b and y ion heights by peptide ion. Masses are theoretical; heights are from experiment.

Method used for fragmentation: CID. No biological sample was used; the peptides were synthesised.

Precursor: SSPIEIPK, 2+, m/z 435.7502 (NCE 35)
1) 147.113 | 2 y1+
2) 175.071 | 5 b2+
3) 243.650 | 1 y4++
4) 244.166 | 1 y2+
5) 272.124 | 1 b3+
6) 300.192 | 1 y5++
7) 348.718 | 100 y6++
8) 357.250 | 1 y3+
9) 385.208 | 1 b4+
10) 392.234 | 1 y7++
11) 486.292 | 1 y4+
12) 514.251 | 1 b5+
13) 599.376 | 1 y5+
14) 627.335 | 1 b6+
15) 696.429 | 19 y6+
16) 724.388 | 1 b7+
17) 783.461 | 1 y7+

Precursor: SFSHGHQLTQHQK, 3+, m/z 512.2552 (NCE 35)
1) 147.113 | 1 y1+
2) 230.103 | 1 b4++
3) 235.108 | 8 b2+
4) 275.171 | 4 y2+
5) 321.172 | 1 y5++
6) 322.140 | 2 b3+
7) 327.143 | 3 b6++
8) 377.714 | 3 y6++
9) 391.172 | 21 b7++
10) 412.230 | 4 y3+
11) 441.743 | 7 y7++
12) 447.714 | 16 b8++
13) 459.199 | 3 b4+
14) 498.238 | 3 b9++
15) 510.273 | 1 y8++
16) 516.220 | 1 b5+
17) 538.783 | 16 y9++
18) 540.289 | 5 y4+
19) 562.268 | 3 b10++
20) 607.313 | 28 y10++
21) 630.797 | 13 b11++
22) 641.337 | 25 y5+
23) 650.829 | 100 y11++
24) 653.279 | 10 b6+
25) 694.826 | 16 b12++
26) 724.363 | 2 y12++
27) 754.421 | 10 y6+
28) 781.338 | 2 b7+
29) 882.479 | 2 y7+
30) 894.422 | 1 b8+
31) 995.469 | 1 b9+
32) 1019.538 | 1 y8+
33) 1076.560 | 1 y9+
34) 1123.528 | 1 b10+
35) 1260.587 | 1 b11+

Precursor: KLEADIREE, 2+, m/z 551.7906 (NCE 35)
1) 148.060 | 1 y1+
2) 221.637 | 1 b4++
3) 242.186 | 9 b2+
4) 277.103 | 1 y2+
5) 279.150 | 1 b5++
6) 331.161 | 1 y5++
7) 366.680 | 1 y6++
8) 371.229 | 10 b3+
9) 413.743 | 5 b7++
10) 431.201 | 1 y7++
11) 433.204 | 10 y3+
12) 442.266 | 5 b4+
13) 478.264 | 11 b8++
14) 487.743 | 4 y8++
15) 546.288 | 66 y4+
16) 557.293 | 50 b5+
17) 661.315 | 21 y5+
18) 670.377 | 4 b6+
19) 732.352 | 42 y6+
20) 826.478 | 8 b7+
21) 861.395 | 100 y7+
22) 955.521 | 2 b8+
23) 974.479 | 87 y8+

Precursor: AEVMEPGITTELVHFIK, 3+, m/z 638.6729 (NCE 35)
1) 201.087 | 7 b2+
2) 204.136 | 1 y3++
3) 260.197 | 1 y2+
4) 272.666 | 1 y4++
5) 300.155 | 5 b3+
6) 322.200 | 1 y5++
7) 407.265 | 1 y3+
8) 431.196 | 1 b4+
9) 443.263 | 1 y7++
10) 493.787 | 1 y8++
11) 544.311 | 1 y9++
12) 544.324 | 1 y4+
13) 560.238 | 2 b5+
14) 600.853 | 1 y10++
15) 629.364 | 1 y11++
16) 643.393 | 1 y5+
17) 657.291 | 1 b6+
18) 677.890 | 9 y12++
19) 714.313 | 1 b7+
20) 742.411 | 19 y13++
21) 754.377 | 1 b14++
22) 756.477 | 1 y6+
23) 807.932 | 59 y14++
24) 827.397 | 1 b8+
25) 827.911 | 1 b15++
26) 857.466 | 100 y15++
27) 884.453 | 1 b16++
28) 885.519 | 1 y7+
29) 921.987 | 1 y16++
30) 928.444 | 1 b9+
31) 986.567 | 1 y8+
32) 1029.492 | 1 b10+
33) 1087.615 | 1 y9+
34) 1354.773 | 1 y12+

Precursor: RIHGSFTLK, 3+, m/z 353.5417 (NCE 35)
1) 147.113 | 37 y1+
2) 181.126 | 4 y3++
3) 204.129 | 100 b3++
4) 232.640 | 26 b4++
5) 254.660 | 9 y4++
6) 260.197 | 7 y2+
7) 270.192 | 36 b2+
8) 276.156 | 41 b5++
9) 298.176 | 6 y5++
10) 326.687 | 18 y6++
11) 349.690 | 1 b6++
12) 361.245 | 11 y3+
13) 395.216 | 17 y7++
14) 400.214 | 53 b7++
15) 407.251 | 36 b3+
16) 451.758 | 1 y8++
17) 456.756 | 30 b8++
18) 464.273 | 5 b4+
19) 508.313 | 31 y4+
20) 551.305 | 7 b5+
21) 595.345 | 16 y5+
22) 652.366 | 60 y6+
23) 698.373 | 5 b6+
24) 789.425 | 1 y7+
25) 799.421 | 11 b7+

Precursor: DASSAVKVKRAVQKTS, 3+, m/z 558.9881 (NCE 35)
1) 168.100 | 1 y3++
2) 187.071 | 9 b2+
3) 207.098 | 6 y2+
4) 232.129 | 1 y4++
5) 274.103 | 4 b3+
6) 317.182 | 2 y6++
7) 330.172 | 1 b7++
8) 335.193 | 2 y3+
9) 361.135 | 1 b4+
10) 395.233 | 2 y7++
11) 432.173 | 3 b5+
12) 459.280 | 6 y8++
13) 463.251 | 5 y4+
14) 508.814 | 17 y9++
15) 521.804 | 8 b10++
16) 531.241 | 13 b6+
17) 572.862 | 18 y10++
18) 606.857 | 4 b12++
19) 622.396 | 28 y11++
20) 633.357 | 5 y6+
21) 657.914 | 32 y12++
22) 659.336 | 5 b7+
23) 670.886 | 13 b13++
24) 701.430 | 59 y13++
25) 734.933 | 100 b14++
26) 744.946 | 63 y14++
27) 758.404 | 3 b8+
28) 780.465 | 2 y15++
29) 785.457 | 13 b15++
30) 789.458 | 3 y7+
31) 886.499 | 1 b9+
32) 917.553 | 1 y8+
33) 1016.621 | 1 y9+
34) 1042.600 | 1 b10+
35) 1113.637 | 1 b11+
36) 1144.716 | 1 y10+
37) 1212.706 | 1 b12+
38) 1340.765 | 1 b13+

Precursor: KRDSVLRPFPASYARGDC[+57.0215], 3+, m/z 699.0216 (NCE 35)
1) 244.135 | 1 b4++
2) 254.103 | 1 y4++
3) 285.203 | 8 b2+
4) 289.621 | 1 y5++
5) 294.075 | 2 y2+
6) 350.211 | 1 b6++
7) 351.097 | 1 y3+
8) 371.153 | 1 y6++
9) 400.230 | 13 b3+
10) 414.669 | 5 y7++
11) 428.262 | 33 b7++
12) 450.187 | 1 y8++
13) 476.788 | 2 b8++
14) 487.262 | 2 b4+
15) 498.714 | 10 y9++
16) 507.198 | 2 y4+
17) 550.322 | 11 b9++
18) 572.248 | 2 y10++
19) 578.235 | 4 y5+
20) 586.331 | 6 b5+
21) 598.849 | 3 b10++
22) 620.774 | 7 y11++
23) 634.367 | 38 b11++
24) 677.883 | 10 b12++
25) 741.298 | 5 y6+
26) 755.367 | 9 y13++
27) 759.415 | 17 b13++
28) 794.933 | 28 b14++
29) 804.901 | 8 y14++
30) 828.331 | 17 y7+
31) 848.417 | 76 y15++
32) 855.516 | 5 b7+
33) 899.368 | 10 y8+
34) 901.495 | 3 b16++
35) 905.931 | 100 y16++
36) 952.569 | 2 b8+
37) 959.008 | 6 b17++
38) 983.981 | 2 y17++
39) 996.420 | 48 y9+
40) 1099.637 | 1 b9+
41) 1143.489 | 3 y10+
42) 1196.690 | 1 b10+
43) 1240.542 | 33 y11+
44) 1267.727 | 1 b11+
45) 1354.759 | 1 b12+
46) 1517.822 | 1 b13+